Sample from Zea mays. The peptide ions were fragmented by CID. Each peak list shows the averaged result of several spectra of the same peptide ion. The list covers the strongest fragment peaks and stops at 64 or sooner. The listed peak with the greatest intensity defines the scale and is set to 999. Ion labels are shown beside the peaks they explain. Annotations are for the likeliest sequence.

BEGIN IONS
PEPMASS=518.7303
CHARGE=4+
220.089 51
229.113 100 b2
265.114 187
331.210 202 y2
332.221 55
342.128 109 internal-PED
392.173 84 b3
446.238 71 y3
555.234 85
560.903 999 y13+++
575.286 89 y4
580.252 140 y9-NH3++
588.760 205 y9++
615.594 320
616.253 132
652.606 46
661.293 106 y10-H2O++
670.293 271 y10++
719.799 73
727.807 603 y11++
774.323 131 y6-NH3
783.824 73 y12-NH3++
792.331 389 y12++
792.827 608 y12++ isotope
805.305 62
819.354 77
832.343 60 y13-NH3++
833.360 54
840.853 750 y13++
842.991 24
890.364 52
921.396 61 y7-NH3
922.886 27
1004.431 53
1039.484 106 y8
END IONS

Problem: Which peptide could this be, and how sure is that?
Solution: VEYPEDYHTFSEEDRR
Confidence: secure

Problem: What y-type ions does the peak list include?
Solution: y2, y3, y4, y8, y9, y10, y11, y12 and y13.

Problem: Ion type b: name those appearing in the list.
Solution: b2 and b3.

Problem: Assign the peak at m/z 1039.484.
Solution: m/z 1039.484 is y8: the last 8 residues (TFSEEDRR), charge 1+.

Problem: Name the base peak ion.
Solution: m/z 560.903 is labelled y13+++, which refers to the last 13 residues (PEDYHTFSEEDRR), charge 3+.